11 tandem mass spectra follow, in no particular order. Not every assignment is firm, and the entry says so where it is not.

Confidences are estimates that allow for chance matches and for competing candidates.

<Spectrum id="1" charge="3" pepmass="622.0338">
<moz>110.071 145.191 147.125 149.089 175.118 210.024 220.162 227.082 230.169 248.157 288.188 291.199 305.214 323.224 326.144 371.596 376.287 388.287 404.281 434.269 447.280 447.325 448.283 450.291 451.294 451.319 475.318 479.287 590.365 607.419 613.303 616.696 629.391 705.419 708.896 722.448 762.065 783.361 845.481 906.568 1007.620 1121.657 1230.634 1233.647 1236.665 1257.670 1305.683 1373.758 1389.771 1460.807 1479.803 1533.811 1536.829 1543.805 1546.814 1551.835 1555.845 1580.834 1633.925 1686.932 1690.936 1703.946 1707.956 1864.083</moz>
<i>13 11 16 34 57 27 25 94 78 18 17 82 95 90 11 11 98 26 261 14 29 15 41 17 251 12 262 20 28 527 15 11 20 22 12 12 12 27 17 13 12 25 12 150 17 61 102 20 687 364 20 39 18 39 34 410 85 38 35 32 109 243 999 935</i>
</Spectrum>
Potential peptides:
- [TMTpro]-VAPGNGGTALDK[TMTpro]R (prob. 99%)
Residues the ladder does not order: P3-G4, A9-L10
Fragment assignments:
mz,ion
175.118,y1
607.419,y2
722.448,y3
906.568,y5
1007.620,y6
1121.657,y8
1389.771,y11
1460.807,y12
404.281,b1
475.318,b2
629.391,b4
1257.670,b11
705.419,y3-NH3
376.287,a1
447.325,a2
1864.083,prec
326.144,PGNG internal
305.214,whole tag

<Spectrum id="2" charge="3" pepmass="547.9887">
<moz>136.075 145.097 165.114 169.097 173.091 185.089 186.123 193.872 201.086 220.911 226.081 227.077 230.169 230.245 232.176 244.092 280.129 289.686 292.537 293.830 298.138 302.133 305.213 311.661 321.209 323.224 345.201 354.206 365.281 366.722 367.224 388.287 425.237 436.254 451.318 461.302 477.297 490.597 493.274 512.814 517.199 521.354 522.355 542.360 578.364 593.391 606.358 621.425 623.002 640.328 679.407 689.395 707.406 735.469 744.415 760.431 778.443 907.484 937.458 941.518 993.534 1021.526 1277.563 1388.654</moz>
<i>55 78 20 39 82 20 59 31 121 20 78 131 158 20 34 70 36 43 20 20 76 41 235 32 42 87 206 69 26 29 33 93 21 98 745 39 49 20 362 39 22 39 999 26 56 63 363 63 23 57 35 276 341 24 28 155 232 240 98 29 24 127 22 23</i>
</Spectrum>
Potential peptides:
- [TMTpro]-MGITAENVAK[TMTpro] (prob. 99%)
Residues the ladder does not order: none
Fragment assignments:
mz,ion
451.318,y1
522.355,y2
621.425,y3
735.469,y4
436.254,b1
493.274,b2
606.358,b3
707.406,b4
778.443,b5
907.484,b6
1021.526,b7
689.395,b4-H2O
760.431,b5-H2O
578.364,a3
679.407,a4
993.534,a7
145.097,TA-CO internal
173.091,TA internal
201.086,AE internal
226.081,EN-H2O internal
244.092,EN internal
302.133,TAE internal
305.213,whole tag

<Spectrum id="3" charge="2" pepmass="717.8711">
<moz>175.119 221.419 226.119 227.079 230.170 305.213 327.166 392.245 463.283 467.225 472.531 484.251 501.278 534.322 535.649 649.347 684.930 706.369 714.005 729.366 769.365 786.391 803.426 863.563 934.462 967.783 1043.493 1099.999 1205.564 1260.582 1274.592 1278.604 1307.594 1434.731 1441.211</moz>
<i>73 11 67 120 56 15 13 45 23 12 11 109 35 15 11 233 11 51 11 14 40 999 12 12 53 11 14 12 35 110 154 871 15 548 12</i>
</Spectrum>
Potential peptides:
- [TMTpro]-SAADGPMPQTR (prob. 99%)
Residues the ladder does not order: P8-T10
Fragment assignments:
mz,ion
175.119,y1
501.278,y4
729.366,y6
786.391,y7
1043.493,y10
392.245,b1
463.283,b2
534.322,b3
649.347,b4
706.369,b5
803.426,b6
934.462,b7
484.251,y4-NH3
769.365,y7-NH3
1434.731,prec
226.119,PQ internal
327.166,PQT internal
305.213,whole tag

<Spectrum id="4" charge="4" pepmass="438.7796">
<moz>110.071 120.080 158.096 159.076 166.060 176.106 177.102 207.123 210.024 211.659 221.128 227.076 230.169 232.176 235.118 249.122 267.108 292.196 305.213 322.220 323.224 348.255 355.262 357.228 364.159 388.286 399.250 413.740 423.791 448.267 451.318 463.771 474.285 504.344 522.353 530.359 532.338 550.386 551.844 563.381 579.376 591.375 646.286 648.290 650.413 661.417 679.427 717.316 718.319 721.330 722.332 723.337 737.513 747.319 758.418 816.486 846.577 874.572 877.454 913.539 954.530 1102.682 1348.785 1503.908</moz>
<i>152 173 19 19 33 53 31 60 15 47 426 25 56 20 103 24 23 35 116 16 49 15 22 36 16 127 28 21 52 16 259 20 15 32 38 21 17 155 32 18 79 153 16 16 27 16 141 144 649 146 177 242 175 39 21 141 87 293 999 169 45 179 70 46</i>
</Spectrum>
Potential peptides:
- [TMTpro]-K[TMTpro]HIDAGAK[TMTpro] (prob. 99%)
Residues the ladder does not order: I3-D4
Fragment assignments:
mz,ion
451.318,y1
522.353,y2
579.376,y3
650.413,y4
737.513,b1
874.572,b2
292.196,b2^3
1102.682,b4
551.844,b4^2
504.344,y2-H2O
846.577,a2
110.071,immonium H
305.213,whole tag

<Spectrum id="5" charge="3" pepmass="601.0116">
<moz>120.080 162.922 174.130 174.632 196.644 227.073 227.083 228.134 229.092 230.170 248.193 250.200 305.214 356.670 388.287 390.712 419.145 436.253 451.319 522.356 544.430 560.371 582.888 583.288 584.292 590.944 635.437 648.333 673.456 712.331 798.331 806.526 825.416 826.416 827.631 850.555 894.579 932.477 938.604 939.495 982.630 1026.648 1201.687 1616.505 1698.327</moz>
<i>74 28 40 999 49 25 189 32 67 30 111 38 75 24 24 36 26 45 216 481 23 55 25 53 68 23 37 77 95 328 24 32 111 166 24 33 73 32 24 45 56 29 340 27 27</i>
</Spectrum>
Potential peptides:
- [TMTpro]-MM[Oxidation]ELINNIAK[TMTpro] (prob. 95%)
Residues the ladder does not order: I5-N7
Fragment assignments:
mz,ion
451.319,y1
522.356,y2
635.437,y3
436.253,b1
583.288,b2
712.331,b3
825.416,b4
648.333,b3-CH4SO
305.214,whole tag

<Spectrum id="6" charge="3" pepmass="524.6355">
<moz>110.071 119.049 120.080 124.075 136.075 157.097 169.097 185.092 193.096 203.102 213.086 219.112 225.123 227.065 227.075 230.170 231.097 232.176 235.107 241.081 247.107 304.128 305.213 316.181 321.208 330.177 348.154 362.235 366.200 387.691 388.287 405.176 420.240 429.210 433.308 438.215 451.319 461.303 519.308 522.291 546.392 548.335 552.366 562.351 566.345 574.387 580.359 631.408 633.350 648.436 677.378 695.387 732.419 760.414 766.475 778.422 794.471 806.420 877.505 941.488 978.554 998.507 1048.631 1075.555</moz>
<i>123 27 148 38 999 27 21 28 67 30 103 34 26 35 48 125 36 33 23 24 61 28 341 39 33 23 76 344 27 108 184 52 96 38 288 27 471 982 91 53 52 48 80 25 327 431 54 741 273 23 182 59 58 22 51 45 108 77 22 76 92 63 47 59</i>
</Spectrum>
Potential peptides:
- [TMTpro]-GVLGYT[Dehydrated]EDK[TMTpro] (prob. 85%)
Residues the ladder does not order: none
Fragment assignments:
mz,ion
451.319,y1
566.345,y2
695.387,y3
778.422,y4
941.488,y5
998.507,y6
362.235,b1
461.303,b2
574.387,b3
631.408,b4
794.471,b5
877.505,b6
548.335,y2-H2O
677.378,y3-H2O
760.414,y4-H2O
433.308,a2
546.392,a3
766.475,a5
185.092,T[Dehydrated]E-CO internal
213.086,T[Dehydrated]E internal
219.112,YT[Dehydrated]-CO internal
247.107,YT[Dehydrated] internal
304.128,GYT[Dehydrated] internal
136.075,immonium Y
305.213,whole tag

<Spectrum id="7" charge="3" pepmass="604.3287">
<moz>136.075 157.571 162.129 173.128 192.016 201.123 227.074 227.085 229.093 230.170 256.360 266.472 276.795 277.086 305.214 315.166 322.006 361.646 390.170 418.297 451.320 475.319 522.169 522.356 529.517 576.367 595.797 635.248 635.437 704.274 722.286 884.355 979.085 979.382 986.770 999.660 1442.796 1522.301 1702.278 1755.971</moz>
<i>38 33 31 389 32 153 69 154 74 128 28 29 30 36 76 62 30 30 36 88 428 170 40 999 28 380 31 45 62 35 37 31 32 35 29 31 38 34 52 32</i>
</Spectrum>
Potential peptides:
- TVNMM[Oxidation]ELINNIAK[TMTpro] (prob. 60%)
- TVNM[Oxidation]MELINNIAK[TMTpro] (prob. 40%)
Fragment assignments under the best match:
mz,ion
451.320,y1
522.356,y2
635.437,y3
201.123,b2
315.166,b3
722.286,b6
704.274,b6-H2O
173.128,a2
229.093,NN internal
277.086,M[Oxidation]E internal
390.170,M[Oxidation]EL internal
522.169,NMM[Oxidation]E internal
305.214,whole tag

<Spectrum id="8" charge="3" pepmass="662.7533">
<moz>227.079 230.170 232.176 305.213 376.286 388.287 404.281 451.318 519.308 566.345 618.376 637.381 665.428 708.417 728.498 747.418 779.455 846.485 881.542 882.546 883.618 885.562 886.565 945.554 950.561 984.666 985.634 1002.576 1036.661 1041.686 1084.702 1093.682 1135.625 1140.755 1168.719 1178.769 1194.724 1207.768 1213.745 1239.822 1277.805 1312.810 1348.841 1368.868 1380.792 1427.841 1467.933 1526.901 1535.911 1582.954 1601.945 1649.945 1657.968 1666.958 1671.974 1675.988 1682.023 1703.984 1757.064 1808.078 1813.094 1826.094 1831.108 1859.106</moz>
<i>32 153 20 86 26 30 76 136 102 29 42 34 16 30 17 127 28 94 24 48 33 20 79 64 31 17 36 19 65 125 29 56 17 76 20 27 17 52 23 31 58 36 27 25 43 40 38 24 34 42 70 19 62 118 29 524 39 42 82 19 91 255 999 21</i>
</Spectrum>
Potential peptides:
- [TMTpro]-K[TMTpro]IADGLAAADK[TMTpro] via the M+1 peak (prob. 90%)
Residues the ladder does not order: K1-I2, A3-D4
Fragment assignments:
mz,ion
451.318,y1
566.345,y2
637.381,y3
708.417,y4
779.455,y5
1135.625,y9
1036.661,b4
1093.682,b5
1277.805,b7
1348.841,b8
305.213,whole tag

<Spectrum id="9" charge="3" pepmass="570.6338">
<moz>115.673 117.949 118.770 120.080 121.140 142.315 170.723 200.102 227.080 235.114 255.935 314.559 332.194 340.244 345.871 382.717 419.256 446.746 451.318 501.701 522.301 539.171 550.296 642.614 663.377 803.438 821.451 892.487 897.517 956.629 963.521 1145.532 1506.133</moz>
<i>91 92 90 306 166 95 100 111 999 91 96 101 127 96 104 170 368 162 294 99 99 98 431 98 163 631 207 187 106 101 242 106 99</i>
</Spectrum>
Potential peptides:
- [TMTpro]-NMITGAAQMDGAIL (prob. 90%)
Residues the ladder does not order: T4-G5, Q8-L14
Fragment assignments:
mz,ion
419.256,b1
550.296,b2
663.377,b3
821.451,b5
892.487,b6
963.521,b7
803.438,b5-H2O
522.301,a2
200.102,GAA internal

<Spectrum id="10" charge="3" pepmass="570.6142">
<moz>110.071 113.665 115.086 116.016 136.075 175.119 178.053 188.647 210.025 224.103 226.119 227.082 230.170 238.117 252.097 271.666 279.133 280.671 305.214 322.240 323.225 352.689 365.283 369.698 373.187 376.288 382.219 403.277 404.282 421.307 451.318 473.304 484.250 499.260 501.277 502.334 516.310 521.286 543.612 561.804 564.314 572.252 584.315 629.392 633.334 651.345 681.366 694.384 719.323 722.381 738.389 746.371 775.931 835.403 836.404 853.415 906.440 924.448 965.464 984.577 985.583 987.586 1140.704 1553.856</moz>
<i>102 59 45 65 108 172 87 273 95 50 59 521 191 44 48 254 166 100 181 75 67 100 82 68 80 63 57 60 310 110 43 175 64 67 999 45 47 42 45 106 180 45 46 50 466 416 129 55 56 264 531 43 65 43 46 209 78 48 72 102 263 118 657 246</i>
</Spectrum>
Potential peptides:
- [TMTpro]-VC[Carbamidomethyl]SAADGPM[Oxidation]PQTR (prob. 95%)
- [TMTpro]-VC[Carbamidomethyl]SAADGP[Oxidation]MPQTR (prob. 5%)
Residues the ladder does not order: A5-G7, P8-M9, P10-T12
Fragment assignments under the best match:
mz,ion
175.119,y1
501.277,y4
373.187,y6^2
404.282,b1
564.314,b2
651.345,b3
722.381,b4
965.464,b7
484.250,y4-NH3
584.315,y5-CH4SO
681.366,y6-CH4SO
738.389,y7-CH4SO
853.415,y8-CH4SO
924.448,y9-CH4SO
633.334,b3-H2O
376.288,a1
694.384,a4
305.214,whole tag

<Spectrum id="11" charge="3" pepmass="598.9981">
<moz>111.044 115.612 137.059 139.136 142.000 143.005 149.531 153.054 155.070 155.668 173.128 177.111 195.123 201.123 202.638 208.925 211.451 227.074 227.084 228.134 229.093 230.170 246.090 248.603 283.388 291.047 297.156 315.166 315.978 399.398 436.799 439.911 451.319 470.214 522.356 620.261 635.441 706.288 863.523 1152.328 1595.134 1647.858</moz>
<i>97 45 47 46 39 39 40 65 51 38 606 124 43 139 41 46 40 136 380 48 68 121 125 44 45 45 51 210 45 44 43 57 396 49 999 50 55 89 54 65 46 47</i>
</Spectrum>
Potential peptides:
- TVNMMELINNIAK[TMTpro] (prob. 99%)
Residues the ladder does not order: T1-V2, M4-E6
Fragment assignments:
mz,ion
451.319,y1
522.356,y2
635.441,y3
863.523,y5
201.123,b2
315.166,b3
706.288,b6
297.156,b3-H2O
173.128,a2
228.134,IN internal
229.093,NN internal
246.090,NM internal

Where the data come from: The sample was digested using trypsin. Acquired on Orbitrap Exploris 480. Peaks come from MaxQuant's processed lists, in which most multiply charged fragments are given as 1+.